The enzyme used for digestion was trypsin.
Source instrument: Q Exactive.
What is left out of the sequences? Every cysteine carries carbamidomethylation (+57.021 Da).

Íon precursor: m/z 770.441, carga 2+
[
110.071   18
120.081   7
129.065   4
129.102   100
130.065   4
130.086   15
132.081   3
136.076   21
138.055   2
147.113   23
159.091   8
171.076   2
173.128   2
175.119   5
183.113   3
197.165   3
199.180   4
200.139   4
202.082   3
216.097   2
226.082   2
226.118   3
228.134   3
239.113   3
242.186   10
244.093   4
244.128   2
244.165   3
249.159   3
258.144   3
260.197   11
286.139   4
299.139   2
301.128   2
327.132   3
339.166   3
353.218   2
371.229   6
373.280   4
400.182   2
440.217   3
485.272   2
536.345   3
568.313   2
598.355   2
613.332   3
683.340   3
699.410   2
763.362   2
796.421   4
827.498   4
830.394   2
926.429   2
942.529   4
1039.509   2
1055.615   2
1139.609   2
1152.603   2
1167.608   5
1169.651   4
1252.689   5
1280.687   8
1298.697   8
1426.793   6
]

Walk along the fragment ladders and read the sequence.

The neutral mass is 1538.867 Da for the 2+ precursor at m/z 770.441.

y ions in order from the C-terminus, measured from water plus a proton (19.018):
y1 147.113: +128.095 = K
y2 260.197: +113.084 = L/I
y3 373.280: +113.083 = L/I
y4 536.345: +163.065 = Y
y5 699.410: +163.065 = Y
y6 827.498: +128.088 = K
y7 942.529: +115.031 = D
y8 1055.615: +113.086 = L/I
y9 1169.651: +114.036 = N
y10 1298.697: +129.046 = E
y11 1426.793: +128.096 = K
MH+ minus the last y ion: 113.08 = L/I

b ladder as read from the N-terminus, with a proton (1.007) as the base:
b2 242.186: +241.179 = a gap that could be K + L/I
b3 371.229: +129.043 = E
b4 485.272: +114.043 = N
b5 598.355: +113.083 = L/I
b? 1167.608: +569.253 = residues left unassigned
b? 1280.687: +113.079 = L/I
Delta (MH+ - H2O - last b): 241.18 = a gap that could be K + L/I

For the matched peptide, IKENIDKYYLIK, the calculated mass is 1538.871 Da. The mass differences alone cannot distinguish L from I.

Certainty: 0.99
Fragment assignments:
m/z 129.102: y1-H2O
m/z 147.113: y1
m/z 136.076: imm(Y)
m/z 130.086: y1-NH3
m/z 260.197: y2
m/z 242.186: b2
m/z 1280.687: b10
m/z 1298.697: y10
m/z 371.229: b3
m/z 1426.793: y11
m/z 1167.608: b9
m/z 1252.689: a10
m/z 1169.651: y9
m/z 942.529: y7
m/z 827.498: y6
m/z 373.280: y3
m/z 440.217: int. YYL
m/z 536.345: y4
m/z 353.218: b3-H2O
m/z 485.272: b4
m/z 598.355: b5
m/z 1055.615: y8
m/z 1139.609: a9
m/z 699.410: y5
m/z 568.313: int. KYYL